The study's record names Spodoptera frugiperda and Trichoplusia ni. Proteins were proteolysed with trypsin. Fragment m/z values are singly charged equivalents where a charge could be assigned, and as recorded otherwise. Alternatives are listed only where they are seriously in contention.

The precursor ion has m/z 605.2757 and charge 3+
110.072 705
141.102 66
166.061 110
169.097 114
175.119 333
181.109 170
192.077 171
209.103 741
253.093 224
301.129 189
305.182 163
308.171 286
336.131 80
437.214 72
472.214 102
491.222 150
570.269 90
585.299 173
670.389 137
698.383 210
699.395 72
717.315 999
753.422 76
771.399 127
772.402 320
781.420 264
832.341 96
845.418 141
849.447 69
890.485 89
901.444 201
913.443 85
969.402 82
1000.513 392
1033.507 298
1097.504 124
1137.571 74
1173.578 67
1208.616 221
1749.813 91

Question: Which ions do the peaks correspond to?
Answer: y1 +R at 175.119, y4 +SND at 491.222, y6 +PE at 717.315, y7 +D at 832.341, y8 +H at 969.402, b4 at 472.214, b5 +L at 585.299, b6 +L at 698.383, b7 +M[+15.9949] at 845.418, b9 +HD at 1097.504, b7-CH4SO at 781.420, b9-CH4SO at 1033.507, a6 at 670.389, imm H at 110.072

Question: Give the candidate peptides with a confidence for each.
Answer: ARDELLM[+15.9949]HDPESNDR [almost certain]

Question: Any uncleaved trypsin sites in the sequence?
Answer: It contains 1, located after R2.

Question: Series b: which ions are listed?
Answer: b4, b5, b6, b7 and b9.

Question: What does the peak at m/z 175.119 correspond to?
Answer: The signal at m/z 175.119 corresponds to y1, namely the last residue (R), charge 1+.

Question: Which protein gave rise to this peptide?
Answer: SWI/SNF-related matrix-associated actin-dependent regulator of chromatin subfamily A containing DEAD/H box 1 homolog (LOC118269232, A0A9R0D4N5, Spodoptera frugiperda), residues 130 to 144 (other genes whose proteins hold it: 1).